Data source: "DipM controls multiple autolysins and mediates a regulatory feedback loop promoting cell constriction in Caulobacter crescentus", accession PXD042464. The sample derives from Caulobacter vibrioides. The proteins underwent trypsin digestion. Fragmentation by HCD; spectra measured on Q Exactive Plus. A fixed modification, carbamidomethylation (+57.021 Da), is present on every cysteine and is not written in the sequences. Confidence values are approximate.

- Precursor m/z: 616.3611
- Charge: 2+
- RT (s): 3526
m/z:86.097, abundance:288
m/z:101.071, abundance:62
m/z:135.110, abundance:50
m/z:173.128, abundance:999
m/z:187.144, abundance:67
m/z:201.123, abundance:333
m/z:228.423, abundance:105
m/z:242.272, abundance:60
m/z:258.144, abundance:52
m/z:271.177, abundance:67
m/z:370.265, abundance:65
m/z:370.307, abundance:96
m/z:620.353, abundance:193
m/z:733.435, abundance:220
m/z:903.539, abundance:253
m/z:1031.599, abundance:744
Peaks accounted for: 620.353: y5; 733.435: y6; 903.539: y8; 1031.599: y10; 201.123: b2; 258.144: b3; 271.177: y2-17; 173.128: a2; 86.097: immonium L/I
Shortlist: {"TVGAGLINFALR": "90%"}
Mods: none | Molecular formula: C56H94N16O15 | Calculated monoisotopic mass: 1230.7085 Da | Matched intensity: 86% | Bonds covered: 5 of 11 | Source protein: Multifunctional fusion protein (cysC, A0A0H3C9Q7) | Taxon: Caulobacter vibrioides